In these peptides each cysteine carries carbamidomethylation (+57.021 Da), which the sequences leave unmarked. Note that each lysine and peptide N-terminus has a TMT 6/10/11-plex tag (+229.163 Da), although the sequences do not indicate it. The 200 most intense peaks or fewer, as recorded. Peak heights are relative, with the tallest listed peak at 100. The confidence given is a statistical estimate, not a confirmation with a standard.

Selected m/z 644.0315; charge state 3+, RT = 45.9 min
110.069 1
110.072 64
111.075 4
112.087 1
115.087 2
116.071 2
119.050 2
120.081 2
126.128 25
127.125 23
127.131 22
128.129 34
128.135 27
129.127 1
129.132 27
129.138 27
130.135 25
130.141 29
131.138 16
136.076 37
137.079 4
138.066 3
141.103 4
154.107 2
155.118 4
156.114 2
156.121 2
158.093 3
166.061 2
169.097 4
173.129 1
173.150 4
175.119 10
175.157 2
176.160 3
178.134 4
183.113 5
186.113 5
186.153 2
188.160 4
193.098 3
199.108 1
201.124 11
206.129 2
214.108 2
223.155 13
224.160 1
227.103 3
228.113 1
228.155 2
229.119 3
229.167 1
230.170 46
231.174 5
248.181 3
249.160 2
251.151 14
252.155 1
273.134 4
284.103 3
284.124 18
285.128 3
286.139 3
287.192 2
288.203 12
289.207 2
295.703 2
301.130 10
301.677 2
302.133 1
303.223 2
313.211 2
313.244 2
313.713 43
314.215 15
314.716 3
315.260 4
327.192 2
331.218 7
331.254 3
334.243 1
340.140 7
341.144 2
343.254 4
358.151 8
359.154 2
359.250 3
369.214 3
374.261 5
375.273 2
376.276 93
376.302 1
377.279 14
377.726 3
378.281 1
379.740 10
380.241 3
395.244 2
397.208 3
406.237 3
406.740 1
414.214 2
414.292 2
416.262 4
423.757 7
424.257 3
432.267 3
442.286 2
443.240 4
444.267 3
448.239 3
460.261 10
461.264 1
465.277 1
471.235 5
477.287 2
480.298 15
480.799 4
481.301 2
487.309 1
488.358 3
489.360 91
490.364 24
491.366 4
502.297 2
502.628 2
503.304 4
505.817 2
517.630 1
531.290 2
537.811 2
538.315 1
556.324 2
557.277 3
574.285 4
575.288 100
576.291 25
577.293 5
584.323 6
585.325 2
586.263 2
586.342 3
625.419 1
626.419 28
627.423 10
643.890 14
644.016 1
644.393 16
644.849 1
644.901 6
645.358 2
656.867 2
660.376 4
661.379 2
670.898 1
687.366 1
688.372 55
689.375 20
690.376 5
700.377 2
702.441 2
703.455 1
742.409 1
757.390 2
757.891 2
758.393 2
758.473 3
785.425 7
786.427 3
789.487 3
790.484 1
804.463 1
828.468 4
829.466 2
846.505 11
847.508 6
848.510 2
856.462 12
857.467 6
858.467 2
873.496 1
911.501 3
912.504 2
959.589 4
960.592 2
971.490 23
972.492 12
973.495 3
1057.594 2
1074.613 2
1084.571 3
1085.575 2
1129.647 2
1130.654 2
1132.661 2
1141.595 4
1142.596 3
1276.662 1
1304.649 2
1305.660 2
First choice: TEDLPAN[+0.9840]LGYHLK
Reliability: almost certain
Error: +5.9 ppm; Backbone bonds with an ion: 12 of 12; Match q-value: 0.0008; Organism: Mus musculus; Observed mass: 1929.073 Da; Residues whose order the peaks leave open: none
Assignments: 376.276 is y1, 489.360 is y2, 626.419 is y3, 313.713 is y3²⁺, 789.487 is y4, 395.244 is y4²⁺, 846.505 is y5, 423.757 is y5²⁺, 959.589 is y6, 480.298 is y6²⁺, 1074.613 is y7, 537.811 is y7²⁺, 331.218 is b1, 460.261 is b2, 575.288 is b3, 688.372 is b4, 785.425 is b5, 856.462 is b6, 971.490 is b7, 1084.571 is b8, 1141.595 is b9, 1304.649 is b10, 359.250 is y1-NH3, 1057.594 is y7-NH3, 557.277 is b3-H2O, 303.223 is a1, 432.267 is a2, 660.376 is a4, 828.468 is a6, 1276.662 is a10, 141.103 is PA-CO internal, 169.097 is PA internal, 201.124 is DL-CO internal, 223.155 is HL-CO internal, 229.119 is DL internal, 251.151 is HL internal, 273.134 is YH-CO internal, 284.124 is PAN[+0.9840] internal, 286.139 is N[+0.9840]LG internal, 301.130 is YH internal, 358.151 is GYH internal, 397.208 is DLPA internal, 414.214 is YHL internal, 471.235 is LGYH internal, 110.072 is imm(H), 136.076 is imm(Y), 230.170 is whole tag, 126.128 is tag reporter, 127.125 is tag reporter, 127.131 is tag reporter, 128.129 is tag reporter, 128.135 is tag reporter, 129.127 is tag reporter, 129.132 is tag reporter, 129.138 is tag reporter, 130.135 is tag reporter, 130.141 is tag reporter, 131.138 is tag reporter, 111.075 is imm(H) isotope, 137.079 is imm(Y) isotope, 224.160 is HL-CO internal isotope, 231.174 is whole tag isotope, 252.155 is HL internal isotope, 285.128 is PAN[+0.9840] internal isotope, 302.133 is YH internal isotope, 314.215 is y3²⁺ isotope, 314.716 is y3²⁺ 2nd isotope, 359.154 is GYH internal isotope, 377.279 is y1 isotope, 378.281 is y1 2nd isotope, 424.257 is y5²⁺ isotope, 461.264 is b2 isotope, 480.799 is y6²⁺ isotope, 481.301 is y6²⁺ 2nd isotope, 490.364 is y2 isotope, 491.366 is y2 2nd isotope, 538.315 is y7²⁺ isotope, 576.291 is b3 isotope, 577.293 is b3 2nd isotope, 627.423 is y3 isotope, 661.379 is a4 isotope, 689.375 is b4 isotope, 690.376 is b4 2nd isotope, 786.427 is b5 isotope, 790.484 is y4 isotope, 829.466 is a6 isotope, 847.508 is y5 isotope, 848.510 is y5 2nd isotope, 857.467 is b6 isotope, 858.467 is b6 2nd isotope, 960.592 is y6 isotope, 972.492 is b7 isotope, 973.495 is b7 2nd isotope, 1085.575 is b8 isotope, 1142.596 is b9 isotope, 1305.660 is b10 isotope

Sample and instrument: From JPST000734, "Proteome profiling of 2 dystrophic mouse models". Species: Mus musculus. The sample: strain: C57BL/6 background; material: tibialis anterior muscle; health: mixed: healthy and Duchenne muscular dystrophy models; multiplexed genotypes: wild type, mdx, mdx52 (3 mice each); fraction: IEF fraction 39. Proteolytic enzyme: trypsin. Which instrument and fragmentation? Q Exactive and HCD.